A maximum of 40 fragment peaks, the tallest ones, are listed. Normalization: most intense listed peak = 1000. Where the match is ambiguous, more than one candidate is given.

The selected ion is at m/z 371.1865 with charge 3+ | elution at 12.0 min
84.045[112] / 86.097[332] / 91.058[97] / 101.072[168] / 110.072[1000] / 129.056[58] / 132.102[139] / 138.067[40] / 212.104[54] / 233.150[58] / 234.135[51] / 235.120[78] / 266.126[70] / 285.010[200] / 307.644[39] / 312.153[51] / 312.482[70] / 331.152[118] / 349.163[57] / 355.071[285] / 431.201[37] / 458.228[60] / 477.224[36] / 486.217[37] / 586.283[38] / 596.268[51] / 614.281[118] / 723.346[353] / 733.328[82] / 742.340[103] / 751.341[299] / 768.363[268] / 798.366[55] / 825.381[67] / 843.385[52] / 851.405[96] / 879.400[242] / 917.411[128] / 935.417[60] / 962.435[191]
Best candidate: HPNHQHQTL (near certain)
Chemical formula: C47H70N18O14
Theoretical neutral mass: 1110.5319 Da
Bond coverage: 7 of 8
Protein match: Forkhead box protein J3 (FOXJ3, Q9UPW0)
Location: 427-435
Observed mass: 1110.538 Da
Residues the ladder does not order: H1-P2
Interpreted peaks:
y1: 132.102
y2: 233.150
b2: 235.120
b3: 349.163
b4: 486.217
b5: 614.281
b5²⁺: 307.644
b6: 751.341
b7: 879.400
b3-H2O: 331.152
b5-H2O: 596.268
b6-H2O: 733.328
b7-H2O²⁺: 431.201
b8-H2O: 962.435
a4: 458.228
a5: 586.283
a6: 723.346
a7: 851.405
internal PN: 212.104
internal HQ: 266.126
internal PNHQ: 477.224
internal PNHQHQ: 742.340
imm(Q-NH3): 84.045
imm(L/I): 86.097
imm(Q): 101.072
imm(H): 110.072

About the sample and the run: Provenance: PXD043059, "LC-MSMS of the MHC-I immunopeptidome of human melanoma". The sample was taken from Homo sapiens. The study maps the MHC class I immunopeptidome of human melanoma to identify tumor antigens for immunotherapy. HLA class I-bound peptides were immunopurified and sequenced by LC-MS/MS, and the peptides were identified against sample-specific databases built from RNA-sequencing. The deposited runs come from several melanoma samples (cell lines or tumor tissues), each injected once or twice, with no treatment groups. The sample: extract: MHC class I immunoprecipitated peptides. The samples were not digested with a protease. Instrument for these spectra: orbitrap.